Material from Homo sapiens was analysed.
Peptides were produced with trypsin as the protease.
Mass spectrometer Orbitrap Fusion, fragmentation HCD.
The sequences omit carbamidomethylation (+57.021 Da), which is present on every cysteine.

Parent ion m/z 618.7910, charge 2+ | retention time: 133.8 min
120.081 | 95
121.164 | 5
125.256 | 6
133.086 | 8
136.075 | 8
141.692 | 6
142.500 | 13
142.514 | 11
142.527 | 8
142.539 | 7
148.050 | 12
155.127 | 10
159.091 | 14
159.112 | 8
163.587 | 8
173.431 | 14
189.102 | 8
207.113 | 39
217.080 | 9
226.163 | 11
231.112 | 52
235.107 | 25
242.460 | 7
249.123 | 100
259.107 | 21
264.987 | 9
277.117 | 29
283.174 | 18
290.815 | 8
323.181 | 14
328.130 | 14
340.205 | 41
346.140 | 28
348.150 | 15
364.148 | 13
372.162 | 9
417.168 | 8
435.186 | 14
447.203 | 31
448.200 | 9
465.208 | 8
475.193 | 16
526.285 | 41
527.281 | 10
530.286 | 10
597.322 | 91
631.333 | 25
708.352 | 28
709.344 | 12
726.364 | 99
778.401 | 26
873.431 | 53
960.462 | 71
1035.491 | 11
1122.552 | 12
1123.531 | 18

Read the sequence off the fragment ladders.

The precursor m/z of 618.7910 at charge 2+ translates to a neutral mass of 1235.567 Da.

y series, read from the C-terminus, starting from water plus a proton (19.018):
y1 155.127: +136.109 = K(+8.01)
y2 226.163: +71.036 = A
y3 340.205: +114.042 = N
y4 526.285: +186.080 = W
y5 597.322: +71.037 = A
y6 726.364: +129.042 = E
y7 873.431: +147.067 = F
y8 960.462: +87.031 = S
From the final y ion to the full peptide (MH+): 276.11 = a gap consistent with E + F

b series, N-terminal end first, starting from the mass of a proton (1.007):
b2 277.117: +276.110 = a gap consistent with E + F
b3 364.148: +87.031 = S

These steps get as far as {276.110}SFEAWNAK(+8.01), leaving the gaps open.

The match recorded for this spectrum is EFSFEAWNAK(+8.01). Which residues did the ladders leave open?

276.110 = EF (calculated 276.111)
The whole peptide comes to 1235.570 Da, against 1235.567 measured.

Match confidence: 99%
Fragment ions: 155.127 is y1, 226.163 is y2, 340.205 is y3, 526.285 is y4, 597.322 is y5, 726.364 is y6, 873.431 is y7, 960.462 is y8, 277.117 is b2, 364.148 is b3, 323.181 is y3-NH3, 708.352 is y6-H2O, 709.344 is y6-NH3, 259.107 is b2-H2O, 346.140 is b3-H2O, 249.123 is a2, 207.113 is FS-CO internal, 235.107 is FS internal, 435.186 is SFEA internal, 120.081 is immonium F, 159.091 is immonium W